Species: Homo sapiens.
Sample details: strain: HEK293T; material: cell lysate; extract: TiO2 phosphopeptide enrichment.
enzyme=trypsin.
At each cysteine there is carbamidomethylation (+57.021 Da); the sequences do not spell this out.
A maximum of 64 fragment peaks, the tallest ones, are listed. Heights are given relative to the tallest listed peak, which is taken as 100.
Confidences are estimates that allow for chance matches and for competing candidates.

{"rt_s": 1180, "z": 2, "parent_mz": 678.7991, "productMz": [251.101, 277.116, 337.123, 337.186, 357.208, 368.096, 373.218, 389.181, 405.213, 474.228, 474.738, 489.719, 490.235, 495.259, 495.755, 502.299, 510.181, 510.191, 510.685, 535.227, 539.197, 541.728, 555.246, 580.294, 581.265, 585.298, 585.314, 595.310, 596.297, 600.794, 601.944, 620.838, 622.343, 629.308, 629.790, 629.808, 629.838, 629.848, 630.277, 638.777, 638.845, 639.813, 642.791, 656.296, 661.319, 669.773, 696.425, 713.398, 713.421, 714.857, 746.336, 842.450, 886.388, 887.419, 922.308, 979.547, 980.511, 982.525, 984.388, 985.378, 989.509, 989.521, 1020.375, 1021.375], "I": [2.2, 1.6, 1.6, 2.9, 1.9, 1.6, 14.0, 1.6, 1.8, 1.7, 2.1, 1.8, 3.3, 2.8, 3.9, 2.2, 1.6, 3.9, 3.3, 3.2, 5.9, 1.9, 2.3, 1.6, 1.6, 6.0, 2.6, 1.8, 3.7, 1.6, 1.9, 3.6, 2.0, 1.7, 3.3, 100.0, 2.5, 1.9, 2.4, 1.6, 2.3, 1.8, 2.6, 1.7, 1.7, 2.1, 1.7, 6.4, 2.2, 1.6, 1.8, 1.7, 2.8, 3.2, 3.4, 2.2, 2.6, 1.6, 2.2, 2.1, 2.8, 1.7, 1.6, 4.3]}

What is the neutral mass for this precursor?
That works out to 1355.584 Da: (m/z − 1.00728) × 2.

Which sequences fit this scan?
S(+79.97)AEFEKPDPTR
Est. probability: 0.99

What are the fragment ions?
y(3)	373.22
y(5)	585.30
y(6)	713.40
y(6)++	357.21
y(7)	842.45
y(8)	989.51
y(8)++	495.26
y(10)++	595.31
b(8)	984.39
b(8)-H3PO4	886.39
prec-H3PO4++	629.81
int. FEK	405.21

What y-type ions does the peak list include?
y3, y5, y6, y7, y8 and y10.

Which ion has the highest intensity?
The peak at m/z 629.808 is prec-H3PO4++: the whole peptide after loss of phosphoric acid.

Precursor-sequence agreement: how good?
Calculation gives m/z 678.7952, hence an error of +5.7 ppm.

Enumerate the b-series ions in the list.
b8.